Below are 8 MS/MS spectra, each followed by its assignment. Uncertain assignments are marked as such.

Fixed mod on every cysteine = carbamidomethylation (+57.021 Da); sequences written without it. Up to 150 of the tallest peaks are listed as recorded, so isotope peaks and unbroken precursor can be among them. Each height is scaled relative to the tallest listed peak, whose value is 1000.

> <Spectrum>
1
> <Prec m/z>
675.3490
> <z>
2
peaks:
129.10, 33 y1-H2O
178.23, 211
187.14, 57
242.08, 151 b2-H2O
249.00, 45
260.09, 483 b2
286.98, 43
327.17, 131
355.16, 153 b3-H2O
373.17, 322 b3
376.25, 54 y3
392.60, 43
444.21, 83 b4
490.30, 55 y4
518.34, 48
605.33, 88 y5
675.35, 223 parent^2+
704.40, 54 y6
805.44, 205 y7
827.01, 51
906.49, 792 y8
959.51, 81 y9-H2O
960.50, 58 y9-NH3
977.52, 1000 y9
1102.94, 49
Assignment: (carb)-DTLATTVDNTKK
Reliability: highly likely

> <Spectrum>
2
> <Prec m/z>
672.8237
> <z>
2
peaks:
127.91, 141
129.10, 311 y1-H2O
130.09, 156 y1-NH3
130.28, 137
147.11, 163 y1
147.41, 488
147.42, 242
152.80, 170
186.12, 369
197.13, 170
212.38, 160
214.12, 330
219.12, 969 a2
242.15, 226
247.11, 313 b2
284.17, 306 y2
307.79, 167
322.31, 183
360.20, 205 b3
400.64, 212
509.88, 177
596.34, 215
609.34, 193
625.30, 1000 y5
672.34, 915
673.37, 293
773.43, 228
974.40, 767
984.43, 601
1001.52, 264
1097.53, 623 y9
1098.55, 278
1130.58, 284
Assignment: M(ox)VLDMLPEDHK isolated at M+1
Reliability: almost certain

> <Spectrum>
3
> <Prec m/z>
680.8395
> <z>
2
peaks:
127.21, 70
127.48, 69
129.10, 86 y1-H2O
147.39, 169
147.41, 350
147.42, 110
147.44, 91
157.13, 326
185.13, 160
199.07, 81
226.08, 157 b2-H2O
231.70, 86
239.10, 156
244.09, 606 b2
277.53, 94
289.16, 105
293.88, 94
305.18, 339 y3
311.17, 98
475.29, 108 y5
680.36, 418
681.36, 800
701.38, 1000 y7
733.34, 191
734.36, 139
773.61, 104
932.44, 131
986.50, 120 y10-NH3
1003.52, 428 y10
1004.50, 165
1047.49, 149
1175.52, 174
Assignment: ENLSNTPEGISAK isolated at M+1
Reliability: more likely than not

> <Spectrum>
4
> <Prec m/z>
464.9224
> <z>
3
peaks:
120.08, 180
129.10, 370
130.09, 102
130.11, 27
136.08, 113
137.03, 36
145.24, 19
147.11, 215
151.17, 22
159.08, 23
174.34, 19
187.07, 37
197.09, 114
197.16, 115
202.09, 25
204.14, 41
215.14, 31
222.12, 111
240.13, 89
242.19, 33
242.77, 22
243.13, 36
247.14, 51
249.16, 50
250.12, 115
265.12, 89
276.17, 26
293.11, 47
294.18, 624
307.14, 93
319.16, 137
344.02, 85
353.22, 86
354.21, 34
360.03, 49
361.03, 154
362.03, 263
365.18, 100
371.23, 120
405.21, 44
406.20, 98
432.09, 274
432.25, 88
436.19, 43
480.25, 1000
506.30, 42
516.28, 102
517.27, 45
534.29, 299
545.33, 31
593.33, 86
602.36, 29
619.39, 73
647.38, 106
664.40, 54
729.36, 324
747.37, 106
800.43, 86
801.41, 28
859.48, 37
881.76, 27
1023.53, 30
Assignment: none found

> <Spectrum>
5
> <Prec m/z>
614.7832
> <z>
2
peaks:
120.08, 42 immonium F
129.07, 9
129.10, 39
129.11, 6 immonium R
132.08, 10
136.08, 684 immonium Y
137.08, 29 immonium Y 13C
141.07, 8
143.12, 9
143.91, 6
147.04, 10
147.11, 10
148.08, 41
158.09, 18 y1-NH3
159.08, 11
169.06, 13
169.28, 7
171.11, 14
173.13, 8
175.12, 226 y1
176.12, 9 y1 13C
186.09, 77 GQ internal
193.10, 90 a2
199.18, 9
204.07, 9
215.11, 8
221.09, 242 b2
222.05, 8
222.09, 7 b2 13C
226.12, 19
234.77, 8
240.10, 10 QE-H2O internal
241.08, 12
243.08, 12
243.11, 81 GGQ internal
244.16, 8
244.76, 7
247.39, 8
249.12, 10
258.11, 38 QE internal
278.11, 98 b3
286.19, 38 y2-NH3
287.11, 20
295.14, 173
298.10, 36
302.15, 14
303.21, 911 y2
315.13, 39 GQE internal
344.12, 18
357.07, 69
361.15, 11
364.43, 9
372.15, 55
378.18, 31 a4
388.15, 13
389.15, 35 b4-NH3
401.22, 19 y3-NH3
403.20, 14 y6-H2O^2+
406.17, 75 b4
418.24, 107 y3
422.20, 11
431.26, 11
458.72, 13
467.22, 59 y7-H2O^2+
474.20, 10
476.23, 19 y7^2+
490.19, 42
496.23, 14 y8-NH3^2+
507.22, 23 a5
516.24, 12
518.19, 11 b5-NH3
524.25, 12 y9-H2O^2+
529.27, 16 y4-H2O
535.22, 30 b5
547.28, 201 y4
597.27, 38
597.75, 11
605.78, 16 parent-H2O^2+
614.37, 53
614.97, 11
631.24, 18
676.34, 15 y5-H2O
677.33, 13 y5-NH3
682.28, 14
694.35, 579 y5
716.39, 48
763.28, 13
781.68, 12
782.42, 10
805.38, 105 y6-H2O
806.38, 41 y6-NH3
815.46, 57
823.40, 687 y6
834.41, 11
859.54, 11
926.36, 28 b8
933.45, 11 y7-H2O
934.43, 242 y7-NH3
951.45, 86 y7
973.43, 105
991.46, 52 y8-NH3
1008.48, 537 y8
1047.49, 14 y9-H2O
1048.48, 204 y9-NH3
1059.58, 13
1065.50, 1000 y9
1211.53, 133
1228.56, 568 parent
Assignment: YGGQEFEDKR
Reliability: almost certain

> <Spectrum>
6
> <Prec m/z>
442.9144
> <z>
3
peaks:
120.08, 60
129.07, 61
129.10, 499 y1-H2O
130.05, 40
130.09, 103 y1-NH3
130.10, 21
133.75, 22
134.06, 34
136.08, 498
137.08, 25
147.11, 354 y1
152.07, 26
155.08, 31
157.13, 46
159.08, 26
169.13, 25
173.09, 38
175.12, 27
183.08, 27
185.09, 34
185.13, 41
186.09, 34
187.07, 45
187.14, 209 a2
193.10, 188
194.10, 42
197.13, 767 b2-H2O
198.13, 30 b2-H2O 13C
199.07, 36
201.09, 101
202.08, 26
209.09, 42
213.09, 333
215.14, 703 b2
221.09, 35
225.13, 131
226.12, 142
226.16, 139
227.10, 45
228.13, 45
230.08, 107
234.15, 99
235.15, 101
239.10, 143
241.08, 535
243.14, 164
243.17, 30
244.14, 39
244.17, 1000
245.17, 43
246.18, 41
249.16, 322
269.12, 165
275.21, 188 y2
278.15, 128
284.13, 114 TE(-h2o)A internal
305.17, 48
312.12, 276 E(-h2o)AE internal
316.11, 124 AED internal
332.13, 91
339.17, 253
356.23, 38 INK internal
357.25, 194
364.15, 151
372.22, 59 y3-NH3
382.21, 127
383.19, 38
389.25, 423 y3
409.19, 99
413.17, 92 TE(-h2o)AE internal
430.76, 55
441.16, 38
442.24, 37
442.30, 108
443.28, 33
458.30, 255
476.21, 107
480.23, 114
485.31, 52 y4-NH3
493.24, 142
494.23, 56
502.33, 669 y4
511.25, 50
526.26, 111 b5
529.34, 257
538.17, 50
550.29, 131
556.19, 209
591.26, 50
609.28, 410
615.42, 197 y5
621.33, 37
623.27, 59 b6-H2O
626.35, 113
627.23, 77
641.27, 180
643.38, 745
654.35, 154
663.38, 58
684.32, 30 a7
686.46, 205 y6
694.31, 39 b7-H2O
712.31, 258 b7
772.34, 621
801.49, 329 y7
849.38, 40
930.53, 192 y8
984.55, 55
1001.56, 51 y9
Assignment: LTE(-h2o)AEDAIINKK
Reliability: about even
Not ruled out: LT(-h2o)EAEDAIINKK [less likely]
The fragments leave the site open.

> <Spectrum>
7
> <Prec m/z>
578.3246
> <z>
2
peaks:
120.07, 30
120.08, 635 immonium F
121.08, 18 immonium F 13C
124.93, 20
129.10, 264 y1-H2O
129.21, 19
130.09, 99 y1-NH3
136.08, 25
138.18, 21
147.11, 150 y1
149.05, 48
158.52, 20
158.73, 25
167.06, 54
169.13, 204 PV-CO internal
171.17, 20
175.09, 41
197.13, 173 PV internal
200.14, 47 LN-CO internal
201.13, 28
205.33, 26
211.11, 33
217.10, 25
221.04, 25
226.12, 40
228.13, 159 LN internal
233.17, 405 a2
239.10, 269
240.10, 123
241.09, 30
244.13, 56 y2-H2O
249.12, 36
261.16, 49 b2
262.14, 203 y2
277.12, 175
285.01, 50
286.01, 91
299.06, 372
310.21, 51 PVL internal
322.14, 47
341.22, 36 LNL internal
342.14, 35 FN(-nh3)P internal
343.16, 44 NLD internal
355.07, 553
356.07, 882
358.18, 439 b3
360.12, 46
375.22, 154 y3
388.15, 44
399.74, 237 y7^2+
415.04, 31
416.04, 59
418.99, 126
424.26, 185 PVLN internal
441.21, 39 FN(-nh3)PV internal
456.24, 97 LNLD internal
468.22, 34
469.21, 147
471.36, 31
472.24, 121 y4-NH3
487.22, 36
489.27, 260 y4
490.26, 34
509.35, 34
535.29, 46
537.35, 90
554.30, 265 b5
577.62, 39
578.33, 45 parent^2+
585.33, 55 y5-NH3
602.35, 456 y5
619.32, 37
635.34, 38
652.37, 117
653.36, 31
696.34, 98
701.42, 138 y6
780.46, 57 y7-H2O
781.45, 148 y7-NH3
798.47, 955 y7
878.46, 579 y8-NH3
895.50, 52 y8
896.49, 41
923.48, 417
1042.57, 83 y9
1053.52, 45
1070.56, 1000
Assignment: LFN(-nh3)PVLNLDK
Reliability: highly likely

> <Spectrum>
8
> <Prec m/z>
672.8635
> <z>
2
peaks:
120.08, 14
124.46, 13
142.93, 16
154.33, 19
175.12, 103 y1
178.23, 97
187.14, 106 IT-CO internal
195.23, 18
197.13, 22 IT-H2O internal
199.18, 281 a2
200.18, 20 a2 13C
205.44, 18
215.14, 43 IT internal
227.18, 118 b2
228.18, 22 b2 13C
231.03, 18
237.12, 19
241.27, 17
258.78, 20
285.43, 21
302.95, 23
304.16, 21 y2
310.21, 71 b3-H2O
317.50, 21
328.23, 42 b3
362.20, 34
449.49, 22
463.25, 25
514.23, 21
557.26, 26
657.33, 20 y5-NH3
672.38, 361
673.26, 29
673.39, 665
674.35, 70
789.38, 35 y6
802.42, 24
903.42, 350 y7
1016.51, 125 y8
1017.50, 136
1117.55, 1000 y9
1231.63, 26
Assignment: IITLNDQEIER isolated at M+1
Reliability: almost certain

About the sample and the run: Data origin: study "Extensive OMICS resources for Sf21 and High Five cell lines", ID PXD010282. Species listed for the study: Spodoptera frugiperda and Trichoplusia ni. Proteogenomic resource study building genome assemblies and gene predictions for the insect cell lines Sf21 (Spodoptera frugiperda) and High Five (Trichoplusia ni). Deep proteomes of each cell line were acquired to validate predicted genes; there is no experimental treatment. Digested with trypsin. Processing: isotope clusters collapsed and converted to charge 1; other peaks left as measured.